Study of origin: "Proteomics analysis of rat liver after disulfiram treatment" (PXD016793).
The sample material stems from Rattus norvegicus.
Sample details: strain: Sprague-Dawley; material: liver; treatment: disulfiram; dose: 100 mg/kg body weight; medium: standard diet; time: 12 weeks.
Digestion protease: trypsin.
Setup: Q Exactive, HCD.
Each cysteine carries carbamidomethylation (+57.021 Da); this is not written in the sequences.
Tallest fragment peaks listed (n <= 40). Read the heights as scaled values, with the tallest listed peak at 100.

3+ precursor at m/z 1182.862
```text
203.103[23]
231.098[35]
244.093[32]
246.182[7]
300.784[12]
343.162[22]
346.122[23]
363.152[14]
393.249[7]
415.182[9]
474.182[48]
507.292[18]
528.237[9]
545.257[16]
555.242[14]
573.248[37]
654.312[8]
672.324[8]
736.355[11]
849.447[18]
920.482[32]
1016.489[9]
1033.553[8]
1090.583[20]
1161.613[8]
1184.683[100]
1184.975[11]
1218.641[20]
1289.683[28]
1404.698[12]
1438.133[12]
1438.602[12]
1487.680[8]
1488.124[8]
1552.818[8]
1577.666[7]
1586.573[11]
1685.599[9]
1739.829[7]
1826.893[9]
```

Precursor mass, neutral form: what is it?
The m/z less the proton mass (1.00728), all multiplied by 3, is 3545.564 Da.

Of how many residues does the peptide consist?
33 residues.

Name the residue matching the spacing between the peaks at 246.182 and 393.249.
The residue mass of phenylalanine (F) is 147.068, which matches the gap of 147.067.

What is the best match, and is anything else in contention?
#1 TEDQVVSCDFNSNSHSSTFDAGAGIALNDNFVK 99%

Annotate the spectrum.
203.103 = a2, 231.098 = b2, 244.093 = internal DQ, 246.182 = y2, 343.162 = internal DQV, 346.122 = b3, 393.249 = y3, 474.182 = b4, 507.292 = y4, 545.257 = a5, 555.242 = b5-H2O, 573.248 = b5, 654.312 = b6-H2O, 672.324 = b6, 736.355 = y6, 849.447 = y7, 920.482 = y8, 1033.553 = y9, 1090.583 = y10, 1161.613 = y11, 1184.975 = b22-NH3++, 1218.641 = y12, 1289.683 = y13, 1404.698 = y14, 1438.133 = y27++, 1487.680 = y28++, 1577.666 = b30++, 1739.829 = y17, 1826.893 = y18

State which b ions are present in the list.
b2, b3, b4, b5, b6 and b30.

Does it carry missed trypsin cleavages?
No missed sites.

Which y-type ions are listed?
y2, y3, y4, y6, y7, y8, y9, y10, y11, y12, y13, y14, y17, y18, y27 and y28.